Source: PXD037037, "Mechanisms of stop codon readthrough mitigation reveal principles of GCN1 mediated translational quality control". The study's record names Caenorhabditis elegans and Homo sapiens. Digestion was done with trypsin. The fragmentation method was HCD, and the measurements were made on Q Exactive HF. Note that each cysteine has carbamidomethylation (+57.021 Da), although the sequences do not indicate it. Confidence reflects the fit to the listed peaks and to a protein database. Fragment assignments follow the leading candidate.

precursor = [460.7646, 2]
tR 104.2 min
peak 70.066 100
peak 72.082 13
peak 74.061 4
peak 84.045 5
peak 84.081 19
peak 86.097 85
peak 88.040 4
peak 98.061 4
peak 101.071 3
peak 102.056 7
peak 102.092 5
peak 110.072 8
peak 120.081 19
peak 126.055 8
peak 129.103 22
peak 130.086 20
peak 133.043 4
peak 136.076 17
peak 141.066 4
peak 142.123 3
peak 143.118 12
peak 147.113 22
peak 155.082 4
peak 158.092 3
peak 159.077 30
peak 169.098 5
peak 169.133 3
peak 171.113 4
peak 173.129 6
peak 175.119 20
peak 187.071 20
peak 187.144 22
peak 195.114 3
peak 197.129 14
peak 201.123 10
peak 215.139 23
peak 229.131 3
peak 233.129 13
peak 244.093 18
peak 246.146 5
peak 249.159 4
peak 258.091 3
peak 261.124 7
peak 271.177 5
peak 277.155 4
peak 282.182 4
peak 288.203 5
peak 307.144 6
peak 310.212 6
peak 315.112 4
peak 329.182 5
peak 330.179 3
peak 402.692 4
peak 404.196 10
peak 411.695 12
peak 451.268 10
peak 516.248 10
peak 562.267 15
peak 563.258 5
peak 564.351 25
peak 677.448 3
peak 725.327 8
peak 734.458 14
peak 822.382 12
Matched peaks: 86.10 [L/I immonium]; 159.08 [a2]; 564.35 [y4]; 175.12 [y1]; 187.07 [b2]; 244.09 [b3]; 136.08 [Y immonium]; 734.46 [y6]; 451.27 [y3]; 271.18 [y2-NH3]; 288.20 [y2]; 88.04 [a1]; 158.09 [y1-NH3]
Call: DAGILYLR
Estimated confidence: 99%
Modified residues: none
Formula: C42H69N11O12
Theoretical neutral mass: 919.5127 Da
Mass error: +2.1 ppm
Bond coverage: 6 of 7
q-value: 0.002
Precursor neutral mass: 919.515 Da
Peptide ends: one end was not made by the enzyme
Order taken from the database: D1-A2